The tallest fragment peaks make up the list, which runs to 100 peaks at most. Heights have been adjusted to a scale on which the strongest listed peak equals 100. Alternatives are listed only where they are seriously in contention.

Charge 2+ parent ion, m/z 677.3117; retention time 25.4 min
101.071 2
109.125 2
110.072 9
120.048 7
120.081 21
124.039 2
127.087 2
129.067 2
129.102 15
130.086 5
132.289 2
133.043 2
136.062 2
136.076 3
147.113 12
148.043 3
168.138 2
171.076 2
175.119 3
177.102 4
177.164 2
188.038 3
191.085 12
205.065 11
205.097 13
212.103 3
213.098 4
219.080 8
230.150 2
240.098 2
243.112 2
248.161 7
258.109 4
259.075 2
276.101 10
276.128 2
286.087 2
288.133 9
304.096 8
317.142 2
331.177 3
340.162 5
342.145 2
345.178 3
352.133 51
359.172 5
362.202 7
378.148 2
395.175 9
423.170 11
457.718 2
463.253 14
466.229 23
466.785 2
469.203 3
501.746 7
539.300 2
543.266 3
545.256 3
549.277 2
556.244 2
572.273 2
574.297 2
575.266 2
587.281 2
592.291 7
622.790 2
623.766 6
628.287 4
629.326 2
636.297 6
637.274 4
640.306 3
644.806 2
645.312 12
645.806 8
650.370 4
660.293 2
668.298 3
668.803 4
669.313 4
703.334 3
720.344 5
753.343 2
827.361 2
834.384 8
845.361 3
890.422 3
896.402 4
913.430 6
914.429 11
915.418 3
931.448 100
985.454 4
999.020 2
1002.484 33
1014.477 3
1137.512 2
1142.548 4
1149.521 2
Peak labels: 101.071 is immonium Q | 120.081 is immonium F | 129.102 is y1-H2O | 130.086 is y1-NH3 | 147.113 is y1 | 177.102 is a2 | 191.085 is internal-M(+15.99)A-CO | 205.065 is internal-GM(+15.99) | 205.097 is b2 | 212.103 is internal-PN | 219.080 is internal-M(+15.99)A | 230.150 is y2-H2O | 240.098 is internal-QE-H2O | 248.161 is y2 | 258.109 is internal-QE | 276.101 is internal-GM(+15.99)A | 288.133 is b3-CH4SO | 340.162 is internal-PNQ | 345.178 is y3-NH3 | 352.133 is b3 | 359.172 is b4-CH4SO | 362.202 is y3 | 395.175 is a4 | 423.170 is b4 | 457.718 is y8-NH3(2+) | 463.253 is y4 | 466.229 is y8(2+) | 469.203 is internal-PNQE | 501.746 is y9(2+) | 543.266 is y10-CH4SO(2+) | 575.266 is y10(2+) | 592.291 is y5 | 645.312 is precursor-CH4SO(2+) | 668.298 is precursor-H2O(2+) | 668.803 is precursor-NH3(2+) | 913.430 is y8-H2O | 914.429 is y8-NH3 | 931.448 is y8 | 985.454 is y9-NH3 | 1002.484 is y9 | 1142.548 is y11-CH4SO | 1149.521 is y10
Peptide: FGM(+15.99)APNQETNTK (0.99)
Modifications: oxidation on M3
Chemical formula: C56H88N16O21S
Error: +4.3 ppm

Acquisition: Proteins were digested with trypsin. Measured on Q Exactive (HCD).